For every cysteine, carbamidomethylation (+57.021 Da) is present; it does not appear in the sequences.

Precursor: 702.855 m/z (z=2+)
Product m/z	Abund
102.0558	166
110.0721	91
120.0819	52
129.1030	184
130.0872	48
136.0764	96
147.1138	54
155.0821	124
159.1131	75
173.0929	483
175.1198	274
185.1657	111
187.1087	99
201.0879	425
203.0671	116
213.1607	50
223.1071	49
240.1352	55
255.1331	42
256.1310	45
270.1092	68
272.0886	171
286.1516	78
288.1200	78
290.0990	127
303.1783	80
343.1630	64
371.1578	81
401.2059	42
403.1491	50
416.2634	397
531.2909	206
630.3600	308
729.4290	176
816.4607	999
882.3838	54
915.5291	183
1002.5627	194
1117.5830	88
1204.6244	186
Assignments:
- 102.0558: E immonium
- 159.1131: int SV-CO
- 173.0929: a(2)
- 175.1198: y(1)
- 187.1087: int SV
- 201.0879: b(2)
- 203.0671: int SD
- 270.1092: b(3)-H2O
- 272.0886: int SDS-H2O
- 286.1516: y(2)-NH3
- 288.1200: b(3)
- 290.0990: int SDS
- 303.1783: y(2)
- 401.2059: int SVVD
- 403.1491: b(4)
- 416.2634: y(3)
- 531.2909: y(4)
- 630.3600: y(5)
- 729.4290: y(6)
- 816.4607: y(7)
- 915.5291: y(8)
- 1002.5627: y(9)
- 1117.5830: y(10)
- 1204.6244: y(11)
Candidate: AESDSVSVVDIQR
Certainty: almost certain, 99%
Modifications: none
Molecular formula: C57H97N17O24
Monoisotopic mass: 1403.6892 Da
Matched intensity: 81%
Bonds covered: 11 of 12
Cleavage: one end was not made by the enzyme
Residues the ladder does not order: A1-E2

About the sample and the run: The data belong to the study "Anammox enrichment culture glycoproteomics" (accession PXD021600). Organisms in this study: Candidatus Kuenenia stuttgartensis and Candidatus Brocadia sapporoensis. Experimental condition: material: enrichment culture biomass. The protease used was trypsin. Note that the data were acquired on Q Exactive with HCD fragmentation.